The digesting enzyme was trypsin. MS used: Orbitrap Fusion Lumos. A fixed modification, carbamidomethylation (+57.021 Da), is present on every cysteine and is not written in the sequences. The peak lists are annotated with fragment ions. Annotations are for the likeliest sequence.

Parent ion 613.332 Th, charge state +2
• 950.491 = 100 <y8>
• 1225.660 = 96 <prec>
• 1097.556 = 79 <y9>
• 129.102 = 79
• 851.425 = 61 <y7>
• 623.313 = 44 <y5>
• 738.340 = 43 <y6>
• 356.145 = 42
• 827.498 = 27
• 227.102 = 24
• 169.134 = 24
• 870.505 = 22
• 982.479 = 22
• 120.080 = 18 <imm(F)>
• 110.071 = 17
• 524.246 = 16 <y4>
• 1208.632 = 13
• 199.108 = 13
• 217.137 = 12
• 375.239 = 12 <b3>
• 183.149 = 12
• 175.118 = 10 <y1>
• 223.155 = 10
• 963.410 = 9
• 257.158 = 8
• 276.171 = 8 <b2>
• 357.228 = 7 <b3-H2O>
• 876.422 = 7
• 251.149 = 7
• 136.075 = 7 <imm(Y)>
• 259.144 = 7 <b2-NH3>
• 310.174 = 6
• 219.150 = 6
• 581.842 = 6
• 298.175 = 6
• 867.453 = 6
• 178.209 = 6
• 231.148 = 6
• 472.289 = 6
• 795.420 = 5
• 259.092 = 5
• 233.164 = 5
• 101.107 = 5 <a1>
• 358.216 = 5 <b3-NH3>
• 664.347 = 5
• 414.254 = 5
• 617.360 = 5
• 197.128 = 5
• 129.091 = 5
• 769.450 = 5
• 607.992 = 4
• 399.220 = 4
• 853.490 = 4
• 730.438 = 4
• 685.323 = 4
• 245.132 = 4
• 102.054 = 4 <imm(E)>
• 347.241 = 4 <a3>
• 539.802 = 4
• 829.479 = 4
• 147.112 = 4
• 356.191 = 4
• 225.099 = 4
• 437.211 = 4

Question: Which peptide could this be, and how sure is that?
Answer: {"KFVIDVGYER": "99%"}

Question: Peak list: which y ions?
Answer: y1, y4, y5, y6, y7, y8 and y9.

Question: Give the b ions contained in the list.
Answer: b2 and b3.